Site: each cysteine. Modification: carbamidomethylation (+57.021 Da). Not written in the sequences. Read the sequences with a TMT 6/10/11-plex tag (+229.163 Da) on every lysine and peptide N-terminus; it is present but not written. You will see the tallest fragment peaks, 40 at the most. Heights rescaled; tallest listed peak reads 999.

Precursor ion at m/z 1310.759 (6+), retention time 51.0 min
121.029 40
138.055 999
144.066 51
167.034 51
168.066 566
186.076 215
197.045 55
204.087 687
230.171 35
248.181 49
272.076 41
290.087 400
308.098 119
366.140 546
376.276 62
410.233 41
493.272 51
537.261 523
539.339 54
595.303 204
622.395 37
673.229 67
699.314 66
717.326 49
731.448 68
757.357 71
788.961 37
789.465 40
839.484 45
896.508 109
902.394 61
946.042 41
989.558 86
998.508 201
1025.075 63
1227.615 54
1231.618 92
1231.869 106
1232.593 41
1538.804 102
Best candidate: no confident match
Precursor neutral mass: 7858.510 Da

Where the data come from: The specimen is from Mus musculus. Experimental condition: strain: NOD; fraction: HiRIEF fraction 02. Protease used: trypsin. Precursors were fragmented using HCD; instrument: Q Exactive HF.